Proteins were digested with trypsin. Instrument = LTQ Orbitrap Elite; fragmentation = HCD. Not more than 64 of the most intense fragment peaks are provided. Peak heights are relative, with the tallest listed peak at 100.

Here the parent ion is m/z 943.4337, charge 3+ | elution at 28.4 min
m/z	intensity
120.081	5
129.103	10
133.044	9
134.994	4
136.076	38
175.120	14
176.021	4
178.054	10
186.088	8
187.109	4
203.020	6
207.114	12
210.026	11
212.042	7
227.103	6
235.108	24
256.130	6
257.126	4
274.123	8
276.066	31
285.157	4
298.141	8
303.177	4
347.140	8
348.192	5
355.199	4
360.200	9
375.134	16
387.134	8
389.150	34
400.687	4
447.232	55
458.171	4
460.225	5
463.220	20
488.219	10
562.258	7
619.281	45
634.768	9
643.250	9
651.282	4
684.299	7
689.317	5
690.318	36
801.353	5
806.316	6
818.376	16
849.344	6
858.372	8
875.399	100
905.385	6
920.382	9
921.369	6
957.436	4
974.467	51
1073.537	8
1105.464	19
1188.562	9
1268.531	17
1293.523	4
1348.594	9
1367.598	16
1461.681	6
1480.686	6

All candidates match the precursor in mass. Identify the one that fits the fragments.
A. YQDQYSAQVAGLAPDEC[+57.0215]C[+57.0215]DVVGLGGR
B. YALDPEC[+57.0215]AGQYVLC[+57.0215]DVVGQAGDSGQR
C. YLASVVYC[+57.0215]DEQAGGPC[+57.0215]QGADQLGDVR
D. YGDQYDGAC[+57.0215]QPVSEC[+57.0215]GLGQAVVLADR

It is B, YALDPEC[+57.0215]AGQYVLC[+57.0215]DVVGQAGDSGQR. How many b and y ions does each candidate match? 1 for A, 24 for B, 2 for C and 1 for D.

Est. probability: 99%
Fragment assignments: y1 (175.120); y2 (303.177); y3 (360.200); y4 (447.232); y5 (562.258); y6 (619.281); y7 (690.318); y8 (818.376); y9 (875.399); y10 (974.467); y11 (1073.537); y12 (1188.562); y13 (1348.594); y14 (1461.681); b2 (235.108); b3 (348.192); b4 (463.220); b6 (689.317); b7 (849.344); b8 (920.382); b10 (1105.464); b11 (1268.531); b12 (1367.598); b13 (1480.686); y8-NH3 (801.353); y8-H2O++ (400.687); y9-NH3 (858.372); y10-NH3 (957.436); a2 (207.114); int. GQ (186.088); int. PE (227.103); int. AGQ (257.126); int. LC[+57.0215] (274.123); int. C[+57.0215]D (276.066); int. VGQ (285.157); int. C[+57.0215]DV (375.134); int. PEC[+57.0215] (387.134); int. LC[+57.0215]D (389.150); int. PEC[+57.0215]A (458.171); int. VLC[+57.0215]D (488.219); int. PEC[+57.0215]AGQ (643.250); immonium C(cam) (133.044); immonium Y (136.076)